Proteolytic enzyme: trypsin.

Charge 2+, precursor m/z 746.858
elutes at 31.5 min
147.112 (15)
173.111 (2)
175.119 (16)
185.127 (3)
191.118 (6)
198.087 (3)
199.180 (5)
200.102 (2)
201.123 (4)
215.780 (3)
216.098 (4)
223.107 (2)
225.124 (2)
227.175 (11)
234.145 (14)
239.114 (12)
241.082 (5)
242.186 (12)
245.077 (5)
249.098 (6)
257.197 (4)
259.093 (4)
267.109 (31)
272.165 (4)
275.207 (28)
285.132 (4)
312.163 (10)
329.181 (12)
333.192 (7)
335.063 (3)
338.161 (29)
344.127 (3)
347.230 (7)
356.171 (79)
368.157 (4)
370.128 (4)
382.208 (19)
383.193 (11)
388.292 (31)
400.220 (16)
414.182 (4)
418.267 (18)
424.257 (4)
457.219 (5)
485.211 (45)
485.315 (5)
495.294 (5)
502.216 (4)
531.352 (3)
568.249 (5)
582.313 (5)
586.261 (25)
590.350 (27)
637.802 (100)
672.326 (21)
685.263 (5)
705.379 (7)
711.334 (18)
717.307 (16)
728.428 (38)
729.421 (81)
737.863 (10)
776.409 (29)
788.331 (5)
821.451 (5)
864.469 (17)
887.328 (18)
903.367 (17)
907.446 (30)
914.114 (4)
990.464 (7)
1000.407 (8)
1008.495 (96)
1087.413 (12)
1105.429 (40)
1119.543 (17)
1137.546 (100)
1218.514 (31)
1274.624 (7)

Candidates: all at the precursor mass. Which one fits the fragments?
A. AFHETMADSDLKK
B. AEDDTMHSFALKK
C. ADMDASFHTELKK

Answer: A
The counts of b and y ions that match are 20 for A, 7 for B and 6 for C.

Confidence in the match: very strong
Fragment annotation: 147.11 is y1 | 191.12 is a2 | 239.11 is internal HE-CO | 242.19 is internal LK | 249.10 is internal HE-H2O | 257.20 is y2-H2O | 267.11 is internal HE | 275.21 is y2 | 285.13 is internal FH | 338.16 is b3-H2O | 356.17 is b3 | 368.16 is internal HET | 388.29 is y3 | 457.22 is a4 | 485.21 is b4 | 485.32 is y4-H2O | 568.25 is b5-H2O | 586.26 is b5 | 590.35 is y5 | 637.80 is y11²⁺ | 705.38 is y6 | 711.33 is y12²⁺ | 717.31 is b6 | 737.86 is prec-H2O²⁺ | 776.41 is y7 | 788.33 is b7 | 903.37 is b8 | 907.45 is y8 | 1008.50 is y9 | 1087.41 is b10-H2O | 1105.43 is b10 | 1119.54 is y10-H2O | 1137.55 is y10 | 1218.51 is b11 | 1274.62 is y11